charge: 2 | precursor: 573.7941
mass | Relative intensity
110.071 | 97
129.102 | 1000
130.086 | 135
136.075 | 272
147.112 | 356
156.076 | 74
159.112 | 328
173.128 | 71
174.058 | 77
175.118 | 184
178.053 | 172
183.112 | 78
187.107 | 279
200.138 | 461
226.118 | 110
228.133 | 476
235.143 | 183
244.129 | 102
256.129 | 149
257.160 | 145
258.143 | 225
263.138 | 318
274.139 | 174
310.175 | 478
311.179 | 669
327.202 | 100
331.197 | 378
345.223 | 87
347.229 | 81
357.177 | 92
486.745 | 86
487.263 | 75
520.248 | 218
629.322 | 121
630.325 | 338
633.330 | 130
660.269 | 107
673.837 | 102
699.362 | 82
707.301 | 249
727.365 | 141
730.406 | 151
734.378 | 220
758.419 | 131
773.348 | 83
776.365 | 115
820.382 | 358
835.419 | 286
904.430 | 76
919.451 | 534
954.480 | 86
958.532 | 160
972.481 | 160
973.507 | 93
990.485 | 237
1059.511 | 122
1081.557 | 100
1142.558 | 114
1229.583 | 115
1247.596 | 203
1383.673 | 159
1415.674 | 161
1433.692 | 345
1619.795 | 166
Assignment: [Carbamidomethyl]-VAVLSC[Carbamidomethyl]EPSK (0.80)
Labelled peaks:
  129.10 a1
  919.45 y8
  228.13 b2
  200.14 a2
  331.20 y3
  820.38 y7
  147.11 y1
  707.30 y6
  990.49 y9
  972.48 y9-H2O
  130.09 y1-NH3
  327.20 b3
  486.75 y9-H2O^2

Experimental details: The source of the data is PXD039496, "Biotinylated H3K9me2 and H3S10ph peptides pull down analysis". The origin of the sample is Mus musculus. The sample was digested using trypsin. MS used: Orbitrap Fusion Lumos. Fragment m/z values are singly charged equivalents where a charge could be assigned, and as recorded otherwise.